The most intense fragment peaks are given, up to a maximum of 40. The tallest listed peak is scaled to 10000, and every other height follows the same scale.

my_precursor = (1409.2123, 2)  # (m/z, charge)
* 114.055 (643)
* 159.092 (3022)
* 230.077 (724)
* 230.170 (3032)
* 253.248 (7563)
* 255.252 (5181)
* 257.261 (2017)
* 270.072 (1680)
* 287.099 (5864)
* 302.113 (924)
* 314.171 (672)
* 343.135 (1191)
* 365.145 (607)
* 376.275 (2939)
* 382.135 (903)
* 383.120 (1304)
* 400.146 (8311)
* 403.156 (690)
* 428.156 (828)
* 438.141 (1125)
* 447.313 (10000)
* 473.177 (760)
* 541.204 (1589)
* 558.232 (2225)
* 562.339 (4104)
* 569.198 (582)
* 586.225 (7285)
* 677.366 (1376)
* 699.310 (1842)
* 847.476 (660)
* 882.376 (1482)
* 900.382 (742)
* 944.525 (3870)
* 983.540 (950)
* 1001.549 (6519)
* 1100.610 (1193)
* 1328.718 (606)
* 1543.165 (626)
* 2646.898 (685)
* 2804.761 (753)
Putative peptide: (+42.01)-AGNDWLNSYLEAILDVGPGLDDAK(+229.16)
Estimated confidence: very strong
Not ruled out: none close
Formula: C123[13C]4H194N29[15N]O42 | Precursor mass error: +1.0 ppm | Explained intensity: 75% | Cleavages seen: 14 of 23 | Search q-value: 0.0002 | Measured neutral mass: 2816.410 Da | Order taken from the database: G2-D4, N7-S8, Y9-I13, L14-D15, G19-L20
Peaks accounted for: 447.313 -> y2, 400.146 -> b4, 586.225 -> b5, 1001.549 -> y8, 287.099 -> internal GND, 562.339 -> y3, 944.525 -> y7, 230.170 -> intact tag, 159.092 -> immonium W, 376.275 -> y1, 558.232 -> a5, 699.310 -> b6, 882.376 -> b8-H2O, 677.366 -> y4, 383.120 -> b4-NH3, 1100.610 -> y9, 983.540 -> y8-H2O, 302.113 -> internal DW, 382.135 -> b4-H2O, 473.177 -> internal GNDW, 900.382 -> b8, 230.077 -> internal ND, 314.171 -> internal LEA, 847.476 -> y6, 114.055 -> b1, 365.145 -> internal NSY, 1328.718 -> y11, 569.198 -> b5-NH3

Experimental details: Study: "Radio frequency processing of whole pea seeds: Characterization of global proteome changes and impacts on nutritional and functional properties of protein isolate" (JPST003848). Source species: Lathyrus oleraceus subsp. oleraceus. The sample: material: seed protein isolate. Protein digestion was performed with trypsin. Data acquired on Q Exactive.